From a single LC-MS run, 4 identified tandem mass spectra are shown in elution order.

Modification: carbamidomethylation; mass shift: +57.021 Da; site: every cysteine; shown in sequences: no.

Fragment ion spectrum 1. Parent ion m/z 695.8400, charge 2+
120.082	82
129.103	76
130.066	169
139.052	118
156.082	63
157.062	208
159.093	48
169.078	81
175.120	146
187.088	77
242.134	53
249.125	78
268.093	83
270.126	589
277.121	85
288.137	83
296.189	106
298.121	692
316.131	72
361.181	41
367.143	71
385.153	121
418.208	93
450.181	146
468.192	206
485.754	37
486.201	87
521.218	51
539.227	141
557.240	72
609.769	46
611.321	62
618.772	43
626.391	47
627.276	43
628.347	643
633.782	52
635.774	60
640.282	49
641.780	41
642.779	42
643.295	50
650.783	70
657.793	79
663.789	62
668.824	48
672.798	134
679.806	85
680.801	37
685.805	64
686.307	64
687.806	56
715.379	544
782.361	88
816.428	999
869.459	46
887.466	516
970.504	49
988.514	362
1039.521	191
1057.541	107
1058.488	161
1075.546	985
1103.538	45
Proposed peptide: [Acetyl]-SWSTATSPLGGER
Match confidence: 0.99
Fragment annotation:
y8+: 816.428
y11+: 1075.546
b2-H2O+: 298.121
y6+: 628.347
y7+: 715.379
y9+: 887.466
y10+: 988.514
y1+: 175.120
b3-H2O+: 385.153
y11-H2O+: 1057.541
y4+: 418.208
b4-H2O+: 486.201
a2+: 288.137
b5-H2O+: 557.240
b2+: 316.131
y6-NH3+: 611.321
y10-H2O+: 970.504
immonium W: 159.093
y9-H2O+: 869.459
y10-H2O++: 485.754

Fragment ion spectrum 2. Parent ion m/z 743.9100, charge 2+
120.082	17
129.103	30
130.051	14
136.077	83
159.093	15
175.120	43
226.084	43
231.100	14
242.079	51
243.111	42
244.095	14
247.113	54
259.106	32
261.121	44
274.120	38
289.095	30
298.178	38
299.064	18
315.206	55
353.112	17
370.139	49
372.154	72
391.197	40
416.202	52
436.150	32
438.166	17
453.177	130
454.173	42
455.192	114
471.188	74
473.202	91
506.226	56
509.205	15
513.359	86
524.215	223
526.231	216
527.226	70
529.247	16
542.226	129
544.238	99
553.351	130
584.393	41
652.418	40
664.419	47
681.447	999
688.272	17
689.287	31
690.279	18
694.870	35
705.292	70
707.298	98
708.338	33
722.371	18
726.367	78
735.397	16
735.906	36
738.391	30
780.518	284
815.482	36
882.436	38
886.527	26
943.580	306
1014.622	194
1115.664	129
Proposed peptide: [Acetyl]-SNQTAYVPAPLRK
Match confidence: 0.99
Fragment annotation:
y6+: 681.447
y8+: 943.580
y7+: 780.518
b5-H2O+: 526.231
y9+: 1014.622
y10+: 1115.664
b4-H2O+: 455.192
b5+: 544.238
b6+: 707.298
b4+: 473.202
y4+: 513.359
immonium Y: 136.077
b3+: 372.154
y6-NH3+: 664.419
b2-H2O+: 226.084
internal NQ: 243.111
y5+: 584.393
b6-H2O+: 689.287
y1-H2O+: 129.103
b6-NH3+: 690.279
prec-NH3++: 735.397
b2+: 244.095
b1+: 130.051

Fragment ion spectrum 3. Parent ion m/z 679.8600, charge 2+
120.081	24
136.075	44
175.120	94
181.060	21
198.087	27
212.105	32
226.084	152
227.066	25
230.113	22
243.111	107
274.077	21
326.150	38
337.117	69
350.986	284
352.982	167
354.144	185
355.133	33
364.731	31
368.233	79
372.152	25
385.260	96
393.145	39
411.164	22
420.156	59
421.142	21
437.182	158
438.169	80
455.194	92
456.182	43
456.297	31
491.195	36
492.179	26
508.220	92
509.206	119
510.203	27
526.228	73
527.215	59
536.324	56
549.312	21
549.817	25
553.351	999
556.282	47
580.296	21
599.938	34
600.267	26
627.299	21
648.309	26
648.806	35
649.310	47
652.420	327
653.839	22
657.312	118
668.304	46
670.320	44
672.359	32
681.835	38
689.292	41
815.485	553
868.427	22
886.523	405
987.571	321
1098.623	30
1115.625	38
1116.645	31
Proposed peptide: [Acetyl]-SNQTAYVPAPLR
Match confidence: 0.99
Fragment annotation:
y5+: 553.351
y7+: 815.485
y8+: 886.523
y6+: 652.420
y9+: 987.571
b3-H2O+: 354.144
b2-H2O+: 226.084
internal NQ: 243.111
y3+: 385.260
y1+: 175.120
b4-H2O+: 455.194
y3-NH3+: 368.233
b5-H2O+: 526.228
b5-NH3+: 527.215
y5-NH3+: 536.324
immonium Y: 136.075
b6-H2O+: 689.292
y10+: 1115.625
y4+: 456.297
b3+: 372.152
b2-NH3+: 227.066
y10-H2O++ isotope: 549.817
y10-H2O++: 549.312

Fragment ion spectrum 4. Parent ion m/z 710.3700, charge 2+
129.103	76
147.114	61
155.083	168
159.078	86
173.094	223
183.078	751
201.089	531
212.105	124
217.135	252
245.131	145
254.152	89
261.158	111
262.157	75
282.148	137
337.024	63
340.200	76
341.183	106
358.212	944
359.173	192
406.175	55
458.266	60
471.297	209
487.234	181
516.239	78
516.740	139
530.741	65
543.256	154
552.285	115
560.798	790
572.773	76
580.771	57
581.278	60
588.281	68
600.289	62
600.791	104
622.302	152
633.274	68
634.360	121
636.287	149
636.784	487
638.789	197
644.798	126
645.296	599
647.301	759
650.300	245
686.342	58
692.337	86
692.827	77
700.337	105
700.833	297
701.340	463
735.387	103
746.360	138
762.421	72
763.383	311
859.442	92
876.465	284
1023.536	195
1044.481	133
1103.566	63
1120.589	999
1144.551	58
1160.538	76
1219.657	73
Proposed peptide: [Acetyl]-SAVPFNQYLPNK
Match confidence: 0.99
Fragment annotation:
y9+: 1120.589
y3+: 358.212
y9++: 560.798
b2-H2O+: 183.078
b2+: 201.089
internal PFNQYL: 763.383
y7+: 876.465
internal PF-CO: 217.135
internal PFNQY: 650.300
a2+: 173.094
y4+: 471.297
y8+: 1023.536
internal PFN: 359.173
internal PFNQ: 487.234
internal PF: 245.131
b3-H2O+: 282.148
internal PN: 212.105
y5+: 634.360
y9-NH3++: 552.285
y2+: 261.158
y3-NH3+: 341.183
y7-NH3+: 859.442
y3-H2O+: 340.200
y1-H2O+: 129.103
y10+: 1219.657
y6+: 762.421
y9-NH3+: 1103.566
y1+: 147.114
internal NQY: 406.175

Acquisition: The sample was obtained from Homo sapiens. Protease used: trypsin. Fragmentation | HCD.